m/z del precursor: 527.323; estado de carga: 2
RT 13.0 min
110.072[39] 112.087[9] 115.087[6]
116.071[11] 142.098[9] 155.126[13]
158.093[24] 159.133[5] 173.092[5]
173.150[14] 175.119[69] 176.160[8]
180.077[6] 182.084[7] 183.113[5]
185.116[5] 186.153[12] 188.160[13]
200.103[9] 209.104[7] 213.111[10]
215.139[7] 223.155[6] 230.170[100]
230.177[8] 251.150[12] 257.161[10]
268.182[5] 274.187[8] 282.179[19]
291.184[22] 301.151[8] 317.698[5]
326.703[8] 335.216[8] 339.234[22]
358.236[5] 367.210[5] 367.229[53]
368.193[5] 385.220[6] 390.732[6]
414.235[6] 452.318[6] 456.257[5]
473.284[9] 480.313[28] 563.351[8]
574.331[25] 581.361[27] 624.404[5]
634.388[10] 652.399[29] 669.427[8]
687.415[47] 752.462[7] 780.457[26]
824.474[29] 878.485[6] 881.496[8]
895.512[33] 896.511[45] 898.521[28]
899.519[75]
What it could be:
1. [TMT6plex]-HLTAQVR - near certain, 99%
PTMs: a TMT 6/10/11-plex tag on the N-terminus | Chemical formula: C43[13C]4H81N14[15N]O12 | Backbone bonds with an ion: 6 of 6 | Neutral mass: 1052.631 Da
Peak labels: 175.119 y1, 274.187 y2, 473.284 y4, 574.331 y5, 687.415 y6, 367.229 b1, 480.313 b2, 581.361 b3, 652.399 b4, 326.703 b4^2, 780.457 b5, 390.732 b5^2, 158.093 y1-NH3, 257.161 y2-NH3, 385.220 y3-NH3, 456.257 y4-NH3, 563.351 b3-H2O, 634.388 b4-H2O, 317.698 b4-H2O^2, 339.234 a1, 452.318 a2, 624.404 a4, 752.462 a5, 173.092 int TA, 200.103 int AQ, 215.139 int LT, 301.151 int TAQ, 414.235 int LTAQ, 110.072 immonium H, 112.087 immonium R-NH3, 230.170 whole tag

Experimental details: Sample organism: Homo sapiens. Recorded for this sample: run type: fraction series; material: cells; fraction: 8. Protein cleavage by trypsin. Mass spectrometer Q Exactive HF, fragmentation HCD.